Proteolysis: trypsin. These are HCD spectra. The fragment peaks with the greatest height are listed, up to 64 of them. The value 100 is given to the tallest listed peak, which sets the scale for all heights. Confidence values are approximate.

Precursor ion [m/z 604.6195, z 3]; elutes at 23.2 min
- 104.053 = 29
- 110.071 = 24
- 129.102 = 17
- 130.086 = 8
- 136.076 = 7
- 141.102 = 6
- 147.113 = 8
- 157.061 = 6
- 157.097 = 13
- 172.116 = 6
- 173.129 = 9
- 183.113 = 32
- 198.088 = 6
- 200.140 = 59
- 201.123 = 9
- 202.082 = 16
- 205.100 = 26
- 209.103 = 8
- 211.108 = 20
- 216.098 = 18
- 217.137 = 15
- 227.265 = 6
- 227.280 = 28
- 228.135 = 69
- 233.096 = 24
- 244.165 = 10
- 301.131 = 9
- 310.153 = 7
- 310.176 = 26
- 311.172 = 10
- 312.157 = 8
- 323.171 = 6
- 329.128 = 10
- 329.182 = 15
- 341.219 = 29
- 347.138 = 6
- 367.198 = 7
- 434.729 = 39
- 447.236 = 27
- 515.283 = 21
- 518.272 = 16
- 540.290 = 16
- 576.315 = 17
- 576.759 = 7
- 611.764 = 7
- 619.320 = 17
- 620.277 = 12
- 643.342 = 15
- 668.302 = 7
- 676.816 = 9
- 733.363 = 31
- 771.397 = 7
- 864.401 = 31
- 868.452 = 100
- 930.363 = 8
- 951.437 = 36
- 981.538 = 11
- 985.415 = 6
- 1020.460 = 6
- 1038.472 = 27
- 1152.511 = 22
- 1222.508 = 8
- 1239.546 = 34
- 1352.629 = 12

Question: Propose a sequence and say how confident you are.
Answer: LNTMLSNSSMNTAHYK, 99%

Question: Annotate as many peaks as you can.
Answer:
m/z 147.113: y1+
m/z 310.176: y2+
m/z 447.236: y3+
m/z 518.272: y4+
m/z 619.320: y5+
m/z 733.363: y6+
m/z 864.401: y7+
m/z 951.437: y8+
m/z 1038.472: y9+
m/z 1152.511: y10+
m/z 576.759: y10++
m/z 1239.546: y11+
m/z 620.277: y11++
m/z 1352.629: y12+
m/z 676.816: y12++
m/z 228.135: b2+
m/z 329.182: b3+
m/z 129.102: y1-H2O+
m/z 130.086: y1-NH3+
m/z 1020.460: y9-H2O+
m/z 1222.508: y11-NH3+
m/z 611.764: y11-NH3++
m/z 668.302: y12-NH3++
m/z 211.108: b2-NH3+
m/z 311.172: b3-H2O+
m/z 312.157: b3-NH3+
m/z 200.140: a2+
m/z 173.129: int. LS-CO
m/z 183.113: int. LS-H2O
m/z 198.088: int. NT-H2O
m/z 201.123: int. LS
m/z 202.082: int. SN
m/z 205.100: int. TM-CO
m/z 209.103: int. AH
m/z 216.098: int. NT
m/z 233.096: int. TM
m/z 301.131: int. HY
m/z 310.153: int. TAH
m/z 329.128: int. NTM-H2O
m/z 347.138: int. NTM
m/z 104.053: immonium M
m/z 110.071: immonium H
m/z 136.076: immonium Y

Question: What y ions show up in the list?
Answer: y1, y2, y3, y4, y5, y6, y7, y8, y9, y10, y11 and y12.

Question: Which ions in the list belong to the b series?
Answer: b2 and b3.

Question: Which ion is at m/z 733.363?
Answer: Peak at m/z 733.363, assigned y6+: the last 6 residues (NTAHYK), charge 1+.